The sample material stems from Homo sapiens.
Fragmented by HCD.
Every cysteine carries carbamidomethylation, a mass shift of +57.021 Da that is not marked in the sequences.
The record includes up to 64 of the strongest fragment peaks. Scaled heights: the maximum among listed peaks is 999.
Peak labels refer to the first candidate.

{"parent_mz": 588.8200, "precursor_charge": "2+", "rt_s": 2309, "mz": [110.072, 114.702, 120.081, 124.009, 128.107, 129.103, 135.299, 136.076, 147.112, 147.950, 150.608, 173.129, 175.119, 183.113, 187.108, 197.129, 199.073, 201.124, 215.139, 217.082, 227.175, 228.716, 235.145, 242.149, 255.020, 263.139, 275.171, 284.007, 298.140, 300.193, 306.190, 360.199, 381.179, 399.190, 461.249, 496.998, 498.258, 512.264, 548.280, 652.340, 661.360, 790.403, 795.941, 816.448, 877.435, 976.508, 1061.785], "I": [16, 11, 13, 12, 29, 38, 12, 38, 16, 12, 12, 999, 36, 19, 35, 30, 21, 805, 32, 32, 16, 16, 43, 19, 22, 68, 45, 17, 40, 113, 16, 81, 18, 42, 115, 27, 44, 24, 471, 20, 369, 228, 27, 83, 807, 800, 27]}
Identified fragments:
m/z 175.12: y1
m/z 360.20: y3
m/z 461.25: y4
m/z 548.28: y5
m/z 661.36: y6
m/z 790.40: y7
m/z 877.44: y8
m/z 976.51: y9
m/z 201.12: b2
m/z 300.19: b3
m/z 183.11: b2-H2O
m/z 498.26: b5-H2O
m/z 173.13: a2
m/z 187.11: int VS
m/z 199.07: int SE-H2O
m/z 217.08: int SE
Call: TVVSEISTGQR
Confidence in the match: 0.99
Molecular formula: C48H85N15O19 | Monoisotopic mass: 1175.6146 Da | Matched intensity: 86% | Backbone bonds with an ion: 8 of 10 | Protein match: Probable arginine--tRNA ligase, mitochondrial (RARS2, Q5T160) | Observed mass: 1175.625 Da